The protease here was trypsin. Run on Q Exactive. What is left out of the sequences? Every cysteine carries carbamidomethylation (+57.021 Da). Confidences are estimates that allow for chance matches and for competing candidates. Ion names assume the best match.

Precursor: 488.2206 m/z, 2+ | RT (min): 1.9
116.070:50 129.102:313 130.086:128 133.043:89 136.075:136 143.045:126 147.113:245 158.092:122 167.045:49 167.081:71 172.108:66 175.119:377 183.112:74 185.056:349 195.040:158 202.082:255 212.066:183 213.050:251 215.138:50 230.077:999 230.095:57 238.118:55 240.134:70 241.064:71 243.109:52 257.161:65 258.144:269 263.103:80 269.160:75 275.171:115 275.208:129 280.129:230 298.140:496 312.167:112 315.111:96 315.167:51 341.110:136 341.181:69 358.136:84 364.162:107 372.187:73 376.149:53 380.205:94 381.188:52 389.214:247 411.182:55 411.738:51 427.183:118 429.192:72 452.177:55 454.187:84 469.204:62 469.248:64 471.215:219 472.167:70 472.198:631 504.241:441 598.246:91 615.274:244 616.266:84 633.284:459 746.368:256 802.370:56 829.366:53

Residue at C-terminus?
Residue: lysine (K).

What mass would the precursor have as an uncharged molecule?
974.427 Da = 2 × (m/z − 1.00728).

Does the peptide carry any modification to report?
None.

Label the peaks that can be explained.
y1 +K = 147.113, y2 +Q = 275.171, y3 +N = 389.214, y4 +D = 504.241, y5 +E = 633.284, y6 +L = 746.368, b2 +DN = 230.077, y1-H2O = 129.102, y1-NH3 = 130.086, y2-H2O = 257.161, y2-NH3 = 258.144, y3-NH3 = 372.187, y5-H2O = 615.274, b2-H2O = 212.066, b2-NH3 = 213.050, a2 = 202.082, a3 = 315.167, internal NQ = 243.109, internal DNQ = 358.136

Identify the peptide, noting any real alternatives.
DNLEDNQK
Match confidence: 99%

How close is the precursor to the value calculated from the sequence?
Calc. m/z 488.2225, error -3.9 ppm.

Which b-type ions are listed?
b2.

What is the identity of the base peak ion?
The ion observed at m/z 230.077 is b2. It represents the first 2 residues (DN), charge 1+.